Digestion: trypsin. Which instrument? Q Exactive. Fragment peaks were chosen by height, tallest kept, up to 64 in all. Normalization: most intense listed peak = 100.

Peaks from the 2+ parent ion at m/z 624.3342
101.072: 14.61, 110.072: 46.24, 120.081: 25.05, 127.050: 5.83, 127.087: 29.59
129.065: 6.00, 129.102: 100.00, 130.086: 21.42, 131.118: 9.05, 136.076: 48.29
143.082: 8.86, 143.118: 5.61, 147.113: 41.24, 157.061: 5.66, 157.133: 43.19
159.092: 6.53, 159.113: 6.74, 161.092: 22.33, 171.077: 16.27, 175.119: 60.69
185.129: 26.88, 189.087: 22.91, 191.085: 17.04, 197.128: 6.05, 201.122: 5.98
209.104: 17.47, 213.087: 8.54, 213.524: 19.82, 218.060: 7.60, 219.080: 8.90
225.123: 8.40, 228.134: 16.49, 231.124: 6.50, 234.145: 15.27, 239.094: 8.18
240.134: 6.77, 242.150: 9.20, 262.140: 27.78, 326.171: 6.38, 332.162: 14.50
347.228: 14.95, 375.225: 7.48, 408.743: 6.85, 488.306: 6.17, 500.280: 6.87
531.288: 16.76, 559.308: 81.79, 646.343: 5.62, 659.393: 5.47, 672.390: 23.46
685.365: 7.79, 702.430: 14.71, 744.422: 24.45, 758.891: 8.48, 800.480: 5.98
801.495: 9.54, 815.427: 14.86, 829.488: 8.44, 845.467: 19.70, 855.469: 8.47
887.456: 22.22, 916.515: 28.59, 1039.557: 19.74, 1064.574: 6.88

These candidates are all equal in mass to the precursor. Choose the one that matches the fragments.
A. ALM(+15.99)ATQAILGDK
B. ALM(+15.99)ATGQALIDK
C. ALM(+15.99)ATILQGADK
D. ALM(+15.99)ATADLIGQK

Final answer: B, ALM(+15.99)ATGQALIDK. Per candidate, the matched b and y ions number 7 for A, 9 for B, 7 for C and 6 for D.

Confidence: very strong, 99%
Peak identities:
y1: 147.113
y2: 262.140
y3: 375.225
y4: 488.306
y7: 744.422
y8: 845.467
y9: 916.515
b2: 185.129
b3: 332.162
y1-18: 129.102
y1-17: 130.086
a2: 157.133
imm(Q): 101.072